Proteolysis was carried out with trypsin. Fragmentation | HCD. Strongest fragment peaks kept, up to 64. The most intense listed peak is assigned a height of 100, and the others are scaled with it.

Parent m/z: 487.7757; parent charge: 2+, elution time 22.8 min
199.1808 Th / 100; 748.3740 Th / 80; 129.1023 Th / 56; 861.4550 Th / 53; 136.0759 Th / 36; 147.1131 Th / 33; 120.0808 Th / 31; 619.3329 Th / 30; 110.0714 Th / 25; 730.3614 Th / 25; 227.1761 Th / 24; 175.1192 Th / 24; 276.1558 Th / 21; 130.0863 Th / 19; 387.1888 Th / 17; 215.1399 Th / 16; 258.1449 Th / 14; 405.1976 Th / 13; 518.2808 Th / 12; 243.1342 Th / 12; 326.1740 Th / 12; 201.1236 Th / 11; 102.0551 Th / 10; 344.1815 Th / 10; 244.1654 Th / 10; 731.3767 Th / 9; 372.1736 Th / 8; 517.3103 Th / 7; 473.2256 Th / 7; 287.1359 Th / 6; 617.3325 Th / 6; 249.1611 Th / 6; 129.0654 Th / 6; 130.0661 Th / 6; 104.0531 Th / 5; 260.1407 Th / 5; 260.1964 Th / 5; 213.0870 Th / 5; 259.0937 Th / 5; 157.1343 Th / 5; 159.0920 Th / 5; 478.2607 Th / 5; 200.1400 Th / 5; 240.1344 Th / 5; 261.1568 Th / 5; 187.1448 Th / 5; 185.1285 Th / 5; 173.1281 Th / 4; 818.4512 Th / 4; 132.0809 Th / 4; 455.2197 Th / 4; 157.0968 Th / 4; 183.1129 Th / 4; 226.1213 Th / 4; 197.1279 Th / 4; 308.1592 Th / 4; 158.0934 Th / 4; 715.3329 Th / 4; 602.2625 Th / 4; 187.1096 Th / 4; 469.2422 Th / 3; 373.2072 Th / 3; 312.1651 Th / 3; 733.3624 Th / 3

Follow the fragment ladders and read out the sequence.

Converting the precursor at m/z 487.7757 (2+) to neutral mass gives 973.537 Da.

y ions, from the C-terminus, starting at water plus a proton (19.018):
y1 147.1131: +128.0953 = K
y2 276.1558: +129.0427 = E
y3 405.1976: +129.0418 = E
y4 518.2808: +113.0832 = L/I
y5 619.3329: +101.0521 = T
y6 748.3740: +129.0411 = E
y7 861.4550: +113.0810 = L/I
Whole peptide (MH+) minus the last y ion: 113.09 = L/I

ILETLEEK is the matched peptide, and its calculated mass is 973.533 Da. Note that the steps do not separate L from I.

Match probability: 0.99
Matched peaks:
102.0551 imm E
129.1023 y1-H2O
130.0863 y1-NH3
147.1131 y1
187.1448 int(TL-CO)
197.1279 int(TL-H2O)
199.1808 a2
215.1399 int(TL)
227.1761 b2
243.1342 int(LE)
258.1449 y2-H2O
259.0937 int(EE)
276.1558 y2
326.1740 int(LET-H2O)
344.1815 int(LET)
387.1888 y3-H2O
405.1976 y3
473.2256 int(ETLE)
518.2808 y4
619.3329 y5
730.3614 y6-H2O
748.3740 y6
861.4550 y7